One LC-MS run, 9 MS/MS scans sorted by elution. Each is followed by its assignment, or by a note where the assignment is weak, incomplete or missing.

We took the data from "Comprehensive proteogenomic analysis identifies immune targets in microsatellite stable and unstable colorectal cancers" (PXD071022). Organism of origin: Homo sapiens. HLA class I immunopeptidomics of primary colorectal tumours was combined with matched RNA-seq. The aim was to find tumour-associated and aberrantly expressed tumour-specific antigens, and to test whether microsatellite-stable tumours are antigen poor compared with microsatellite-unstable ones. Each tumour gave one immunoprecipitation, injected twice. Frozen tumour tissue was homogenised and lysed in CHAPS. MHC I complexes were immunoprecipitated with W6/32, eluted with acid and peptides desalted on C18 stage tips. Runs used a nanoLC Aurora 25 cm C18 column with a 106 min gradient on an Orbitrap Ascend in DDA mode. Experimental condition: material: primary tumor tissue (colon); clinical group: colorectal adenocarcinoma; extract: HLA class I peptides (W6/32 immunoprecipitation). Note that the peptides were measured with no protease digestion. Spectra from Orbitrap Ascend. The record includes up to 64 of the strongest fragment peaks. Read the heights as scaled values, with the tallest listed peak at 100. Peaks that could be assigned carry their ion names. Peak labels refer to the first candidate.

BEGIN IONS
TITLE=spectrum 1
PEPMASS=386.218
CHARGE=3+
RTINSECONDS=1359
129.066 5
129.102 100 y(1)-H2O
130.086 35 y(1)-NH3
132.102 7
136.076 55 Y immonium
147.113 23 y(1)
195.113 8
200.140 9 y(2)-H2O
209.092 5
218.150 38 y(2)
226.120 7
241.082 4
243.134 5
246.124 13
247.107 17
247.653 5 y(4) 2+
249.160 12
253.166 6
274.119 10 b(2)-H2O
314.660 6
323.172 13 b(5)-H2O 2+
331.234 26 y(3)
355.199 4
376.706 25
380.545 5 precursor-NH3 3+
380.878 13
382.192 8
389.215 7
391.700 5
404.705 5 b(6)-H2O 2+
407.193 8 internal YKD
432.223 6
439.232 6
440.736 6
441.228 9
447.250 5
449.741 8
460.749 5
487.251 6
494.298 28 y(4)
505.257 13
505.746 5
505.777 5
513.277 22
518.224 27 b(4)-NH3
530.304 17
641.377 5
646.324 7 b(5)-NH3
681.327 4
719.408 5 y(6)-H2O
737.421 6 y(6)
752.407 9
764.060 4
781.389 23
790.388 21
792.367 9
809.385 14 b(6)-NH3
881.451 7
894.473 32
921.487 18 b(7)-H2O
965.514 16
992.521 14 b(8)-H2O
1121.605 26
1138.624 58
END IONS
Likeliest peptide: QYKDKYLAK
Conf.: 98%
Mods: none
Share of listed intensity explained: 48%
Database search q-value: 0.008
Protein's organism: Homo sapiens

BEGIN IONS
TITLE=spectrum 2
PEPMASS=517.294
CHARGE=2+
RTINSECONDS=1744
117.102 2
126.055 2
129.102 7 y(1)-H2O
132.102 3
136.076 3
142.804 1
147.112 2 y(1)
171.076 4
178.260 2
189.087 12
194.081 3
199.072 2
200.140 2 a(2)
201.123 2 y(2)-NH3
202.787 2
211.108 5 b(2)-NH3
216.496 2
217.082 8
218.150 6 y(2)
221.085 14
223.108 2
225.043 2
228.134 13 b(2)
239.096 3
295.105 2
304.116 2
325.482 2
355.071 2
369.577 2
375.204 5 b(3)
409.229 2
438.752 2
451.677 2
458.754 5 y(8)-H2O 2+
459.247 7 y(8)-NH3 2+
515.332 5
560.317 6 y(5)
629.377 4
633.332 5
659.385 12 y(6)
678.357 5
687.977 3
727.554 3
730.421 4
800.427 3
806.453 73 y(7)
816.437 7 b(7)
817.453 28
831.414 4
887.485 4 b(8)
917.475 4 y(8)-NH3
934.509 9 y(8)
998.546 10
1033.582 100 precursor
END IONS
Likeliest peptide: VQFVGREAK
Conf.: 99%
Mods: none
Share of listed intensity explained: 63%
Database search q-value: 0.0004
Protein's organism: Homo sapiens

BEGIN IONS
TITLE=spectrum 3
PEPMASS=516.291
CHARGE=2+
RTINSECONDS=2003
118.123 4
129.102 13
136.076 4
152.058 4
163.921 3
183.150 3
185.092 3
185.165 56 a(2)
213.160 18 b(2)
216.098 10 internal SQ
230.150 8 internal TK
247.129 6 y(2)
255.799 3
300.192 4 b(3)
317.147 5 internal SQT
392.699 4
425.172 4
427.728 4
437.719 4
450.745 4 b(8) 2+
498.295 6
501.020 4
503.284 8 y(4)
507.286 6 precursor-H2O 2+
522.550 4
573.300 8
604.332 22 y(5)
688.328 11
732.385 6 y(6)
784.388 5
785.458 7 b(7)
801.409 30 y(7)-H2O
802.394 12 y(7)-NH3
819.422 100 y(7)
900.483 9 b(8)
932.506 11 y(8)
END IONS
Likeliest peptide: VLSQTKQDI
Conf.: 99%
Mods: none
Share of listed intensity explained: 78%
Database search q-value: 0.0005
Protein's organism: Homo sapiens

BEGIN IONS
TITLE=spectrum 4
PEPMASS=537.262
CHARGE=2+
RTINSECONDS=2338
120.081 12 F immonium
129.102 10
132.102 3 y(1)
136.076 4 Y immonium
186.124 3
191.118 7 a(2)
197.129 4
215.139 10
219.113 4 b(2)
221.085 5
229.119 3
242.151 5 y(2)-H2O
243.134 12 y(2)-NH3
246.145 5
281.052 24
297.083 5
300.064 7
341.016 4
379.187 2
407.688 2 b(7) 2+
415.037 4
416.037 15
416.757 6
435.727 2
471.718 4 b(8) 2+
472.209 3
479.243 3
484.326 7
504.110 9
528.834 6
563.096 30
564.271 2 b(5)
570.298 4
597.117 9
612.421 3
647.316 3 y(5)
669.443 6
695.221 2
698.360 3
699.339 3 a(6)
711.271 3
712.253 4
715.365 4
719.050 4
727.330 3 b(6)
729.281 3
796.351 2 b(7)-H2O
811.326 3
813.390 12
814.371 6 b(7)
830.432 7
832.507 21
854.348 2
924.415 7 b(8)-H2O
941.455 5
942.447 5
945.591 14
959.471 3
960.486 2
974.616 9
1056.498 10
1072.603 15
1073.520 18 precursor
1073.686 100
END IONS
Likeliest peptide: FAAHHYSQL
Conf.: 90%
Mods: none
Share of listed intensity explained: 19%
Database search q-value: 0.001
Protein's organism: Homo sapiens

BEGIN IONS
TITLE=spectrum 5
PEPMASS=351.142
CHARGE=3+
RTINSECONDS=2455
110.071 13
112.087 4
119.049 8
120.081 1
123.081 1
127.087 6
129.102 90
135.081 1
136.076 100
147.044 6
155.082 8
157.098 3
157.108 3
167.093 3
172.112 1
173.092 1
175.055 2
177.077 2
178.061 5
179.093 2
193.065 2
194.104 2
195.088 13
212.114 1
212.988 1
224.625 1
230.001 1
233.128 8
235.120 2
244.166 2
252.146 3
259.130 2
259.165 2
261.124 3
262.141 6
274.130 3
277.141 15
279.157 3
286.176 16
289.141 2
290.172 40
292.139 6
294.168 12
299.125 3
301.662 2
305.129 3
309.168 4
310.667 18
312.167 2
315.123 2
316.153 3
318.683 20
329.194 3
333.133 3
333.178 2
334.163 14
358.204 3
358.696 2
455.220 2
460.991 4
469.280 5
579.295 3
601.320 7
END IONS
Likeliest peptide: unidentified

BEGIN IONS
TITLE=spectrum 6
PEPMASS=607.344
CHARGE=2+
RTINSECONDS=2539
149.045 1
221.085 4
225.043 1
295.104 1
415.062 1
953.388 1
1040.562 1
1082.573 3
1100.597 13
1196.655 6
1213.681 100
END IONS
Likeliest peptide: unassigned

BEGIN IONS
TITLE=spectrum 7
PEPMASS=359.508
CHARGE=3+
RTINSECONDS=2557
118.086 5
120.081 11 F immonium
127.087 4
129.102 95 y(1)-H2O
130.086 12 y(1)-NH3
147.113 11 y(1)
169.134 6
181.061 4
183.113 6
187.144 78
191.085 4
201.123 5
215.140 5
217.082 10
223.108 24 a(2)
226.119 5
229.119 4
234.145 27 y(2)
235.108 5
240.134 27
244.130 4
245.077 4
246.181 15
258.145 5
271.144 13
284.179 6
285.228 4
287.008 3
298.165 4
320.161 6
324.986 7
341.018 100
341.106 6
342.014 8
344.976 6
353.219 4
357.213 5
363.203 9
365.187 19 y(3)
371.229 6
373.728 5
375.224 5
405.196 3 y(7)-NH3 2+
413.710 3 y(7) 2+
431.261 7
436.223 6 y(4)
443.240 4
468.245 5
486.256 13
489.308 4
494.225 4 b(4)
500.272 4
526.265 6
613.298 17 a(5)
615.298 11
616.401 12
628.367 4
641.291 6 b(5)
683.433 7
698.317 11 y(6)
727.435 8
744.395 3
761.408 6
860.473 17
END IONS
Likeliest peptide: SYKDFAMSK
Conf.: 99%
Mods: none
Share of listed intensity explained: 33%
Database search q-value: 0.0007
Protein's organism: Homo sapiens

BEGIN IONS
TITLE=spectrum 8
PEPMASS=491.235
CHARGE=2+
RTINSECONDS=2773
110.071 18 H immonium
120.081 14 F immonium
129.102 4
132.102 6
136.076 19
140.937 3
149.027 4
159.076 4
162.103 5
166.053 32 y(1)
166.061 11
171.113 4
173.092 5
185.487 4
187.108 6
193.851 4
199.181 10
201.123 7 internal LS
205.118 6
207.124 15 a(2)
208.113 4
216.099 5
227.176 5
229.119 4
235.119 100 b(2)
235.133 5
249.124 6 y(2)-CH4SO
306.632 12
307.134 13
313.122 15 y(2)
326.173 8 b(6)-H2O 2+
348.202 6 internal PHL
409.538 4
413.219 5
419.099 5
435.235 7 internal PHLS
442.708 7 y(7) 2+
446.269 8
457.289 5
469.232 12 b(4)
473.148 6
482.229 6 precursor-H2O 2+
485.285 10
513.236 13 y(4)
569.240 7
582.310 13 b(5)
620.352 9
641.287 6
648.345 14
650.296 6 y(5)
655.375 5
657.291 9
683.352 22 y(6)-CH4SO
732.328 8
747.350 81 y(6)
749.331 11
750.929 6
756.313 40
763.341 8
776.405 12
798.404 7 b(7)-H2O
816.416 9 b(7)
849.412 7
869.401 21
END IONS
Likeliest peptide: PHPHLSFM(ox)
Conf.: 99%
Mods: oxidation on M8
Share of listed intensity explained: 54%
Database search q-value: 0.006
Protein's organism: Bos taurus

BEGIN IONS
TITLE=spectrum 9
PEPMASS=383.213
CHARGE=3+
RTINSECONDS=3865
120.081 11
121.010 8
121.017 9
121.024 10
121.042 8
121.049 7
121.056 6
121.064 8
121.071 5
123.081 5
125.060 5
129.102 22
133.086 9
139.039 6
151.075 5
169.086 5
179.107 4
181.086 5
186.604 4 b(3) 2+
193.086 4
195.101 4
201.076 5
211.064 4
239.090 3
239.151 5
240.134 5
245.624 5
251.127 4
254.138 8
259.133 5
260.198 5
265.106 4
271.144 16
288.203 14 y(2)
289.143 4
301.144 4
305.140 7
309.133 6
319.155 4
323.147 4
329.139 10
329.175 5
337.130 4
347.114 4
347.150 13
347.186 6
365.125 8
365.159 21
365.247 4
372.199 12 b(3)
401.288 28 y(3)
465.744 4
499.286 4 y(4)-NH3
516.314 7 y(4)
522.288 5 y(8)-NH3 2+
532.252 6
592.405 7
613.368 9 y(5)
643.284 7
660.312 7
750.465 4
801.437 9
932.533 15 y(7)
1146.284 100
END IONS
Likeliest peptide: SQRYPDIRI
Conf.: 99%
Mods: none
Share of listed intensity explained: 17%
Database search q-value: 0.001
Protein's organism: Homo sapiens